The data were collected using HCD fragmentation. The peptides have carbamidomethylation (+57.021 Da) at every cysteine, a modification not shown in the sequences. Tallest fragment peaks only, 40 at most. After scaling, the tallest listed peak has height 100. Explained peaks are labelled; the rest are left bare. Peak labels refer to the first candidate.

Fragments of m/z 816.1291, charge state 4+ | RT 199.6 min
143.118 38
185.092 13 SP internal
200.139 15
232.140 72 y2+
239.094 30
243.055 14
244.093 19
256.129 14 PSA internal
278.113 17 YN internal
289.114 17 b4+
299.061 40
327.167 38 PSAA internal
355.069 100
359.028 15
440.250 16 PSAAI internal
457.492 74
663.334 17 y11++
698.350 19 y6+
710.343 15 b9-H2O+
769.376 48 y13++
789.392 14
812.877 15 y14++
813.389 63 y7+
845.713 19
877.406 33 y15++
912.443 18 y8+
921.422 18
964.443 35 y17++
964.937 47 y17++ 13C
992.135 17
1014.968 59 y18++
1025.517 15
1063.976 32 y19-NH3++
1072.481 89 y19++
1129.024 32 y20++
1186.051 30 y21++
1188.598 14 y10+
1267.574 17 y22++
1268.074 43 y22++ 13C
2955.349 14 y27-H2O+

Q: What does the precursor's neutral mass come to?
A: 3260.487 Da, the result of (m/z minus 1.00728) times 4.

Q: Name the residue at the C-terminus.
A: R, arginine.

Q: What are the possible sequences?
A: GSGSPSAAIYNIDTSSESPDHYLVDHTLDGR
Certainty: 0.99
Next best: none in contention